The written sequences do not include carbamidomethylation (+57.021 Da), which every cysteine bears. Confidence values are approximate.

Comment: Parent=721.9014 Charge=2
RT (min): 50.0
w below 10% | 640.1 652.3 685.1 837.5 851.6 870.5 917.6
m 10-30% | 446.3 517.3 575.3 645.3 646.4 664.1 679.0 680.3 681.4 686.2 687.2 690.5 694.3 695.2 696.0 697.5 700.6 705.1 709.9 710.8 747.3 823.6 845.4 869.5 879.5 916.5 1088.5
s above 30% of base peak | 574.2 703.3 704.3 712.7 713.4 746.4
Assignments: {"y4": 446.3, "y5": 517.3, "y6": 574.2, "y7": 645.3, "y8": 746.4, "y9": 845.4, "y10": 916.5, "y12": 1088.5, "b7": 697.5, "b9": 869.5, "b7-NH3": 680.3, "parent-H2O++": 712.7, "y6 isotope": 575.3, "y8 isotope": 747.3, "b9 isotope": 870.5, "y10 isotope": 917.6}
Assignment: QLLTAAVTAGAAEAR, 0.99
Chemical formula: C61H107N19O21 | Calculated monoisotopic mass: 1441.7889 Da | Error: -0.4 ppm | Matched intensity: 43% | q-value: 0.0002

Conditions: Protease: trypsin. How were the ions fragmented? By CID. MS2 resolution: low (0.5 m/z tolerance).